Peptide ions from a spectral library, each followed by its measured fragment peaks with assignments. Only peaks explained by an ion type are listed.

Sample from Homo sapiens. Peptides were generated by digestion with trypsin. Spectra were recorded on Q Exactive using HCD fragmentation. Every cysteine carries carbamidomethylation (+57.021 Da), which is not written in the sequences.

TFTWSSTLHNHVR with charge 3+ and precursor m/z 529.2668
[110.071,23%] "imm(H)"
[120.081,66%] "imm(F)"
[175.119,26%] "y1"
[221.128,100%] "a2"
[249.123,31%] "b2"
[525.289,14%] "y4"
[525.776,35%] "y9++"
[610.302,11%] "y10-NH3++"
[618.814,35%] "y10++"
[662.346,16%] "y5"
[669.333,58%] "y11++"
[1050.538,20%] "y9"
Confidence in the match: 0.99